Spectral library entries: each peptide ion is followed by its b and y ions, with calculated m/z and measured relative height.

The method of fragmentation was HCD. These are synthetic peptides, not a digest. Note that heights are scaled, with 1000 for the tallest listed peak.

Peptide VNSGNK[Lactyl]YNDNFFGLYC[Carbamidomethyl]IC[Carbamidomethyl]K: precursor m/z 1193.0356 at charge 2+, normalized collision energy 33
147.113=1000 "y1"
214.119=876 "b2"
472.215=586 "b5"
672.331=992 "b6"
1321.607=981 "y10"

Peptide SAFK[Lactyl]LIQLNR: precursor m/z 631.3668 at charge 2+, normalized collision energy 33
159.076=77 "b2"
175.119=166 "y1"
289.162=111 "y2"
306.145=63 "b3"
402.246=157 "y3"
478.798=31 "y7²⁺"
506.261=148 "b4"
530.305=403 "y4"
544.311=14 "b9²⁺"
552.332=34 "y8²⁺"
619.345=44 "b5"
643.389=750 "y5"
756.473=1000 "y6"
956.589=414 "y7"
973.572=12 "b8"
1087.615=11 "b9"
1103.657=146 "y8"

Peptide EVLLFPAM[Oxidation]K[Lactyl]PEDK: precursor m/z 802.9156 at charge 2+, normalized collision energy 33
147.113=43 "y1"
229.118=621 "b2"
262.140=79 "y2"
342.202=672 "b3"
391.182=7 "y3"
455.286=124 "b4"
488.235=366 "y4"
502.242=233 "y8²⁺"
575.776=115 "y9²⁺"
602.355=14 "b5"
688.351=128 "y5"
835.387=87 "y6"
906.424=104 "y7"
1003.477=1000 "y8"
1150.545=633 "y9"
1263.629=89 "y10"
1376.713=23 "y11"

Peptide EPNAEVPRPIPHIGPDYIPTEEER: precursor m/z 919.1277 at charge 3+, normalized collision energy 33
175.119=155 "y1"
227.103=30 "b2"
304.162=198 "y2"
341.146=26 "b3"
412.183=49 "b4"
433.204=59 "y3"
541.225=48 "b5"
552.296=29 "b10²⁺"
600.822=14 "b11²⁺"
624.791=30 "y10²⁺"
640.294=27 "b6"
663.294=31 "y5"
669.352=120 "b12²⁺"
709.844=18 "y12²⁺"
725.894=42 "b13²⁺"
754.404=18 "b14²⁺"
760.347=806 "y6"
778.373=36 "y13²⁺"
826.899=101 "y14²⁺"
860.444=49 "b16²⁺"
873.431=123 "y7"
893.448=52 "b8"
941.976=17 "b17²⁺"
990.500=48 "b9"
998.518=20 "b18²⁺"
1010.018=18 "y17²⁺"
1036.495=380 "y8"
1058.545=342 "y18²⁺"
1103.584=100 "b10"
1108.079=137 "y19²⁺"
1151.521=73 "y9"
1172.600=166 "y20²⁺"
1208.119=143 "y21²⁺"
1248.574=433 "y10"
1265.140=138 "y22²⁺"
1305.596=1000 "y11"
1337.696=123 "b12"
1418.680=247 "y12"
1450.780=22 "b13"
1507.802=16 "b14"
1555.739=32 "y13"
1652.792=33 "y14"

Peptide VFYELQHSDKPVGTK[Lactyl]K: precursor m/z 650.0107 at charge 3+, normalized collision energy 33
147.113=102 "y1"
247.144=370 "b2"
347.229=166 "y2"
351.213=100 "y6²⁺"
410.207=51 "b3"
415.261=36 "y7²⁺"
448.277=35 "y3"
505.298=253 "y4"
539.250=17 "b4"
584.820=226 "y10²⁺"
604.366=99 "y5"
648.849=49 "y11²⁺"
701.419=459 "y6"
705.391=312 "y12²⁺"
769.912=397 "y13²⁺"
829.514=199 "y7"
851.444=1000 "y14²⁺"
924.978=345 "y15²⁺"
944.541=84 "y8"
1031.573=286 "y9"
1119.510=23 "b9"
1168.632=296 "y10"
1296.691=46 "y11"
1409.775=30 "y12"

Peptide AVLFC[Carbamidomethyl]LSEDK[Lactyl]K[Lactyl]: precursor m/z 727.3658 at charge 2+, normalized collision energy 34
171.113=1000 "b2"
284.197=589 "b3"
663.320=161 "y4"
750.352=743 "y5"
863.436=544 "y6"
920.455=544 "b8"

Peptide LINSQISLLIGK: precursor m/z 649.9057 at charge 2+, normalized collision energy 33
147.113=140 "y1"
204.134=559 "y2"
227.175=566 "b2"
317.218=358 "y3"
341.218=184 "b3"
428.250=76 "b4"
430.302=250 "y4"
543.386=108 "y5"
556.309=70 "b5"
630.419=542 "y6"
669.393=34 "b6"
743.503=437 "y7"
756.425=179 "b7"
869.509=83 "b8"
871.561=185 "y8"
958.593=385 "y9"
1072.636=1000 "y10"
1185.720=38 "y11"

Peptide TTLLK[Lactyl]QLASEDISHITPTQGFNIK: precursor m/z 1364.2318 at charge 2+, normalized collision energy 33
147.113=189 "y1"
203.103=184 "b2"
260.197=113 "y2"
316.187=596 "b3"
374.240=347 "y3"
429.271=338 "b4"
521.308=143 "y4"
578.330=278 "y5"
629.387=303 "b5"
757.445=229 "b6"
807.436=166 "y7"
870.529=131 "b7"
904.489=1000 "y8"
1005.536=714 "y9"
1028.599=104 "b9"
1118.620=147 "y10"
1255.679=140 "y11"
1342.711=182 "y12"
1786.897=140 "y16"